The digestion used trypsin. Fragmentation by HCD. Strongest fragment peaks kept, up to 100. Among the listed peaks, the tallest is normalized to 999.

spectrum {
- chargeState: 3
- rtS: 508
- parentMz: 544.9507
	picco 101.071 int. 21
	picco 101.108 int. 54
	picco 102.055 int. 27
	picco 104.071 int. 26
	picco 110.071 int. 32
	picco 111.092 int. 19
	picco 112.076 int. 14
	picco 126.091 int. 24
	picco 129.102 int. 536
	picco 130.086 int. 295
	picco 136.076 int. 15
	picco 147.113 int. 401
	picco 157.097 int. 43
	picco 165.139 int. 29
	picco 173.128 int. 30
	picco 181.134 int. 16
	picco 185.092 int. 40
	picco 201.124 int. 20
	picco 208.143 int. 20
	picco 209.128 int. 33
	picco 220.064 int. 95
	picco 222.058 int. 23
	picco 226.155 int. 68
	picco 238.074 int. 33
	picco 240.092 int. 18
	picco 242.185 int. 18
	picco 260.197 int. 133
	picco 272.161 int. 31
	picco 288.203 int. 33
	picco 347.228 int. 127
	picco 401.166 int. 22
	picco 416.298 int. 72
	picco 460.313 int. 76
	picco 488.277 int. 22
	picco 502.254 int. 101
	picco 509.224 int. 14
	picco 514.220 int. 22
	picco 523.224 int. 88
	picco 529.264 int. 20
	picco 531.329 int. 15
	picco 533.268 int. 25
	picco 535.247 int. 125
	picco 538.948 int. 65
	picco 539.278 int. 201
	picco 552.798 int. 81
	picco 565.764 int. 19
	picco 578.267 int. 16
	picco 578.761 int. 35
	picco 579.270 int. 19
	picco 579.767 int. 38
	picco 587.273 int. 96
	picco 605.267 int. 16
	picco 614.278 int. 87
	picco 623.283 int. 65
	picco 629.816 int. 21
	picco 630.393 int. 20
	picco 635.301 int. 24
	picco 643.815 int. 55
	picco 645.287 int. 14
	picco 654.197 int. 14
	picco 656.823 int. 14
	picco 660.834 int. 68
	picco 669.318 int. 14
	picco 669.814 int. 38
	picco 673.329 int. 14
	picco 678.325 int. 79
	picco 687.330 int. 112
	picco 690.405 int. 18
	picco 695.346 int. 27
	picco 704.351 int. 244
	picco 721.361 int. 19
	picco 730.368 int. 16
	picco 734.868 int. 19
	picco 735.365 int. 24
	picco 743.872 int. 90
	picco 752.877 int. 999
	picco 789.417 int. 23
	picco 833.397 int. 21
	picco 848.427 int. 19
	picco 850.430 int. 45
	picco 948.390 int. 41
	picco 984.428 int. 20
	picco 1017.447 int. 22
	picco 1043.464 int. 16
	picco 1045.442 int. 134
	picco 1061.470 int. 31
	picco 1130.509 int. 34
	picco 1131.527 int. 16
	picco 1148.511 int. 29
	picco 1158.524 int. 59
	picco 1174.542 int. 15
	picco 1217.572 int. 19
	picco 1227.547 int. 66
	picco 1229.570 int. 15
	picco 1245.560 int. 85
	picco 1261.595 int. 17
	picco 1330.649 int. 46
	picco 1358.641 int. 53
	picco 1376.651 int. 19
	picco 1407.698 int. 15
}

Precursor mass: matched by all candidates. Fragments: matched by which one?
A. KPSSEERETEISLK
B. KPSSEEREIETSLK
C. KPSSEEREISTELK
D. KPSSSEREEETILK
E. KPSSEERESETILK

KPSSEERETEISLK, candidate A. Matching b and y ions: 18 for A, 16 for B, 14 for C, 10 for D and 14 for E.

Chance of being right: 0.99
Marked peaks: a1 at 101.108, imm(E) at 102.055, y1-H2O at 129.102, y1-NH3 at 130.086, y1 at 147.113, b3++ at 157.097, int IS-CO at 173.128, int PS at 185.092, int IS at 201.124, b2-H2O at 208.143, b2-NH3 at 209.128, b2 at 226.155, y2-H2O at 242.185, y2 at 260.197, y3 at 347.228, int PSSE at 401.166, y4 at 460.313, y8++ at 488.277, y13+++ at 502.254, b5 at 529.264, p-H2O+++ at 538.948, p-NH3+++ at 539.278, y9++ at 552.798, b10-H2O++ at 578.267, b10-NH3++ at 578.761, b10++ at 587.273, b11-NH3++ at 635.301, b11++ at 643.815, y11++ at 660.834, b12-H2O++ at 678.325, b12++ at 687.330, y6 at 690.405, y12-H2O++ at 695.346, y12++ at 704.351, b13-H2O++ at 734.868, b13-NH3++ at 735.365, b13++ at 743.872, y13++ at 752.877, y12 at 1407.698